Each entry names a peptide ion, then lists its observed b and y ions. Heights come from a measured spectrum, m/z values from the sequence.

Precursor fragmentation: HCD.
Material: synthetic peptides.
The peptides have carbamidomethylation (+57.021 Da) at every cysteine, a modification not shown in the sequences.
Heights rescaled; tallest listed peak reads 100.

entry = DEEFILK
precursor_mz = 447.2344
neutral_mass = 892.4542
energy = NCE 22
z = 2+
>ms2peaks
{147.11, 25} y1
{245.08, 56} b2
{260.20, 26} y2
{373.28, 10} y3
{374.12, 13} b3
{520.35, 25} y4
{521.19, 9} b4
{634.27, 7} b5
{649.39, 100} y5

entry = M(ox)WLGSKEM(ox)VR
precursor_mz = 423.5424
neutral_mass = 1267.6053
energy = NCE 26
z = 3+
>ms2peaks
{175.12, 7} y1
{274.19, 4} y2
{275.64, 1} y4 2+
{334.12, 13} b2
{339.68, 7} y5 2+
{383.20, 14} y6 2+
{411.71, 83} y7 2+
{421.22, 9} y3
{447.21, 10} b3
{468.25, 100} y8 2+
{550.27, 23} y4
{561.29, 22} y9 2+
{678.36, 3} y5
{765.39, 2} y6
{822.41, 10} y7
{935.50, 2} y8

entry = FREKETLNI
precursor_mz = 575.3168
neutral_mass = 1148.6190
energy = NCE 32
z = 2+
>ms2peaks
{132.10, 19} y1
{246.14, 62} y2
{304.18, 19} b2
{345.68, 10} b5 2+
{396.21, 16} b6 2+
{452.75, 28} b7 2+
{509.77, 45} b8 2+
{561.31, 22} b4
{690.36, 42} b5
{791.40, 34} b6
{904.49, 100} b7
{1018.53, 31} b8

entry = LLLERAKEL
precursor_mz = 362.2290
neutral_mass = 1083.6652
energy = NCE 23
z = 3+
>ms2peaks
{132.10, 3} y1
{227.18, 8} b2
{261.14, 1} y2
{308.69, 1} y5 2+
{340.26, 1} b3
{373.21, 8} y6 2+
{389.24, 1} y3
{429.76, 100} y7 2+
{460.28, 1} y4
{477.29, 4} b8 2+
{486.30, 74} y8 2+
{616.38, 2} y5
{745.42, 9} y6
{858.50, 3} y7